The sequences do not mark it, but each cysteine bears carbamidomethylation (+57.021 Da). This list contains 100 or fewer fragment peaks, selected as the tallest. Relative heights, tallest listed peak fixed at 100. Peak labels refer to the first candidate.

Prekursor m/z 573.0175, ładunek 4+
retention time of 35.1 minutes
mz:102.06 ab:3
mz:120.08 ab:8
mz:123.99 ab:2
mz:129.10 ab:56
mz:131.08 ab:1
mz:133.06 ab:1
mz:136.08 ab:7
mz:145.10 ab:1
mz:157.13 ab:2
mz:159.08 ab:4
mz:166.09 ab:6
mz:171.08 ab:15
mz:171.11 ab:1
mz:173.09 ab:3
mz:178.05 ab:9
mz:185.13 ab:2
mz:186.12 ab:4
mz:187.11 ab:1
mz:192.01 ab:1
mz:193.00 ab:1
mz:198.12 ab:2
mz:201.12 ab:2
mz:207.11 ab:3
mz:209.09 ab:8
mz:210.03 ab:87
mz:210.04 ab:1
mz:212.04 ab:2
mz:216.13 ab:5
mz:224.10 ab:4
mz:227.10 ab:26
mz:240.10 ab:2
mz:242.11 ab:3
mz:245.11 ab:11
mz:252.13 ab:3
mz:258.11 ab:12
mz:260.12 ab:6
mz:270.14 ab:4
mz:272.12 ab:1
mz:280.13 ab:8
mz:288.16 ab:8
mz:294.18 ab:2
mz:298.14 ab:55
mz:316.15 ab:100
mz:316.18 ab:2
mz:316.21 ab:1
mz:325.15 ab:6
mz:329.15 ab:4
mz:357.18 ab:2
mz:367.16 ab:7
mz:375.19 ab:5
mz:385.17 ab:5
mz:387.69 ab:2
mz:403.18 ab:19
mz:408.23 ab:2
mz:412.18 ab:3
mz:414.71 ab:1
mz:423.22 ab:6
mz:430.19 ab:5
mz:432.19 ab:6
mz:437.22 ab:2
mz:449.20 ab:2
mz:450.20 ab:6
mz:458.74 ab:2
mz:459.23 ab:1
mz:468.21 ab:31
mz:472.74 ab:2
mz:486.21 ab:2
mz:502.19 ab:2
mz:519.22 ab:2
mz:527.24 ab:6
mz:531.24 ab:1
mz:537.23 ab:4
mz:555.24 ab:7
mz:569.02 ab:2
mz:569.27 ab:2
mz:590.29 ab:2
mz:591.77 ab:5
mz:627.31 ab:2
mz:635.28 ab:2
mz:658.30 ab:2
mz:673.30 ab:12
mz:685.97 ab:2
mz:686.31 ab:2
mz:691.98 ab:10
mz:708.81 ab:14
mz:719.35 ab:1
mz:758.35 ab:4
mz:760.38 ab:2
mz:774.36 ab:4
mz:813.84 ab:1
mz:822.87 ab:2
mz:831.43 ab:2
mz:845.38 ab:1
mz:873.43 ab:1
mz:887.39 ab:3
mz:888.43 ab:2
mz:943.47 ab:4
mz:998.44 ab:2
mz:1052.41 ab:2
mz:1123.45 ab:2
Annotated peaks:
102.06 → E immonium
120.08 → F immonium
136.08 → Y immonium
166.09 → y1
198.12 → b2-H2O
216.13 → b2
294.18 → y2
387.69 → b7^2
408.23 → y4
437.22 → b8^2
449.20 → y11^3
472.74 → b9^2
527.24 → y9^2
591.77 → y10^2
627.31 → b6-H2O
673.30 → y11^2
691.98 → y18^3
708.81 → y12^2
758.35 → y13^2
774.36 → b7
822.87 → y14^2
873.43 → b8
887.39 → y15^2
998.44 → b18^2
Possible identities:
  SKGDKEEVAYEERACEGGKF [good]
Mods: only the fixed ones | Molecular formula: C96H149N27O36S | Precursor mass error: +1.3 ppm | Matched intensity: 15% | Organism: Homo sapiens | Order not fixed by the main ion series: S1-K2, G3-K5, E12-E16

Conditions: Sampled organism(s): Homo sapiens. Recorded for this sample: material: prefrontal cortex, sarkosyl-insoluble filament extract; clinical group: FTLD-TDP type C; extract: sarkosyl-insoluble, chymotrypsin digest; fraction: 1. The sample was digested using chymotrypsin. The mass spectrometer used was Q Exactive Plus, with HCD as the fragmentation method.